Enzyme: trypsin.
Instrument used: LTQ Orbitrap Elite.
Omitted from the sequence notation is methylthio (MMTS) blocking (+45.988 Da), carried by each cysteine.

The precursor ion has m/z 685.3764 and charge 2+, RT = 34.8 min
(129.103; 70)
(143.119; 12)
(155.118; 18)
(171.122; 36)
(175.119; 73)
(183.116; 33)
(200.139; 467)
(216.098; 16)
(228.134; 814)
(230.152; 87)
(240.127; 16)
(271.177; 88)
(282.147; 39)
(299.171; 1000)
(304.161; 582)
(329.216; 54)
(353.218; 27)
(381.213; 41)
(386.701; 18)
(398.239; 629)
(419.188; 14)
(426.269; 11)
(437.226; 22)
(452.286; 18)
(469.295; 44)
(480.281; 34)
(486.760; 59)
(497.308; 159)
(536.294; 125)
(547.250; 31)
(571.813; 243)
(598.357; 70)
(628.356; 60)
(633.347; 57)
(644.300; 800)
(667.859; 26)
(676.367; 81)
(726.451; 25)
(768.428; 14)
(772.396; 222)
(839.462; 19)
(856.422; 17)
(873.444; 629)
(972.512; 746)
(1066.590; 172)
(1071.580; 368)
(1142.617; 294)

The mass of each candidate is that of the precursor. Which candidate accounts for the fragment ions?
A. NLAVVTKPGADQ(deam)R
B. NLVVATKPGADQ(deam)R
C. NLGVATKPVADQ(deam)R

(A)

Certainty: high
Matched peaks: y1 (175.12), y2 (304.16), y3 (419.19), y5 (547.25), y6 (644.30), y7 (772.40), y7^2 (386.70), y8 (873.44), y8^2 (437.23), y9 (972.51), y9^2 (486.76), y10 (1071.58), y10^2 (536.29), y11 (1142.62), y11^2 (571.81), y12^2 (628.36), b2 (228.13), b3 (299.17), b4 (398.24), b5 (497.31), b6 (598.36), b7 (726.45), b11 (1066.59), y8-NH3 (856.42), b3-NH3 (282.15), b4-NH3 (381.21), b5-NH3 (480.28), a2 (200.14), a3 (271.18), prec-H2O^2 (676.37), internal TK (230.15), internal VTK (329.22), internal VTKP (426.27)